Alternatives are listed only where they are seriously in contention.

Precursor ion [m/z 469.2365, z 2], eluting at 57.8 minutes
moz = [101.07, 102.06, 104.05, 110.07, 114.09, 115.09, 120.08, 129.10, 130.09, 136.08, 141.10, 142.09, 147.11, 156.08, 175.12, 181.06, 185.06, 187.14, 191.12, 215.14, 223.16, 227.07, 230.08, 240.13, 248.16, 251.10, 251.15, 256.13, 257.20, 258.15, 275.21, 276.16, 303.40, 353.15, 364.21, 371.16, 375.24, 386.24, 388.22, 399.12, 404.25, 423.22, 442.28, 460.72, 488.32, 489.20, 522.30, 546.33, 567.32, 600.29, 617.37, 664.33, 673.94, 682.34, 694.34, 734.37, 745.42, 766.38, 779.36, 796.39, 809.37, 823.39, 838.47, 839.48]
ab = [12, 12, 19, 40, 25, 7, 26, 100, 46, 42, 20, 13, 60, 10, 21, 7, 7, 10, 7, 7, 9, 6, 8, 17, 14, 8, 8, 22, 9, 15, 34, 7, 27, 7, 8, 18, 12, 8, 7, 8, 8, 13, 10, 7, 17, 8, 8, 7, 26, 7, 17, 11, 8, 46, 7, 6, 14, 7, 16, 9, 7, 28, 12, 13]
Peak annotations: y1 147.11, y2 275.21, y3 404.25, y4 567.32, y5 682.34, y6 796.39, b1 142.09, b2 256.13, b3 371.16, y1-H2O 129.10, y1-NH3 130.09, y2-H2O 257.20, y3-H2O 386.24, y5-H2O 664.33, y6-NH3 779.36, b3-H2O 353.15, a1 114.09, parent-NH3^2 460.72, E immonium 102.06, Y immonium 136.08
First choice: [Formyl]-LNDYEKK
Confidence in the match: 85%
Modifications: formylation on the N-terminus
Formula: C41H64N10O15
Protein's organism: Drosophila melanogaster

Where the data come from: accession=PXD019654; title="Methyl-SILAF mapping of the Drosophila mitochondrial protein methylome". The biological material was derived from Drosophila melanogaster. Cleavage enzyme: trypsin. Acquired with HCD fragmentation.